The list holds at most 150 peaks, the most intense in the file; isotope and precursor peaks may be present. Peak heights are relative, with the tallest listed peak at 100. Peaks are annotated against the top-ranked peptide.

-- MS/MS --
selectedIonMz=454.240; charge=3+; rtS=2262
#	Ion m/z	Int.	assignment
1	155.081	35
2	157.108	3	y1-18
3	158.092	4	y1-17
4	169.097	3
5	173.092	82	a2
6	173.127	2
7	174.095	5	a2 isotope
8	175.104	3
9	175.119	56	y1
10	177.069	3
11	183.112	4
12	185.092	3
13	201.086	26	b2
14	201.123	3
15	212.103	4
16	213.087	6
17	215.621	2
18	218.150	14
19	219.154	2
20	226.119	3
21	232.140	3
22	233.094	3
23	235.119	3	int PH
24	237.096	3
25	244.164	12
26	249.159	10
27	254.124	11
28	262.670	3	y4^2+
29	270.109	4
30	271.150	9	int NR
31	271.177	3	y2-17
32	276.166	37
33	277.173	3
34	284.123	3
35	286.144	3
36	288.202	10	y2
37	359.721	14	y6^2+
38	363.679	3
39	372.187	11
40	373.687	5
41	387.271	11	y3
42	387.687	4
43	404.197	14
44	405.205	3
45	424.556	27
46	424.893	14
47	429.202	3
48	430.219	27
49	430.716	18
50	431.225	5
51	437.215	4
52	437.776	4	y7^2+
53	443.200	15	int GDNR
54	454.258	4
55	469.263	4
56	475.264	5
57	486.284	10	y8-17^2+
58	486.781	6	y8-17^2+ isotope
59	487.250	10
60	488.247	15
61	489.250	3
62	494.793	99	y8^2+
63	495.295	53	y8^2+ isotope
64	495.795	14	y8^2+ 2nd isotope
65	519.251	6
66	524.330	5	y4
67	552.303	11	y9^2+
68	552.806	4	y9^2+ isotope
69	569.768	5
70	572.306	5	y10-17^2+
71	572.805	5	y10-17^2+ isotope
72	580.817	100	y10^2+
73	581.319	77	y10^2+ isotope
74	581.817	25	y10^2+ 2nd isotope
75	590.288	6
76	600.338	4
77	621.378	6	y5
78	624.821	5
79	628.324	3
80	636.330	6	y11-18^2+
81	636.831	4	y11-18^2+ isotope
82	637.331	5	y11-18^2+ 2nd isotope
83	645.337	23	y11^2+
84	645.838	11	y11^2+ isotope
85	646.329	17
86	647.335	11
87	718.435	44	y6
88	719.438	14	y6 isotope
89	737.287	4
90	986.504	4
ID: AEGDNRPPHVLR (0.99)
Molecular formula: C57H93N21O18
Share of listed intensity explained: 65%
Cleavages seen: 11 of 11
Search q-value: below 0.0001
Taxon: Ruegeria pomeroyi
Precursor neutral mass: 1359.698 Da

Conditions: The study's record names Alteromonas macleodii and Ruegeria pomeroyi DSS-3. Conditions of this sample: strain: DSS-3; material: cells; medium: acetate. Proteolysis was carried out with trypsin. Mass spectrometer: Orbitrap Fusion.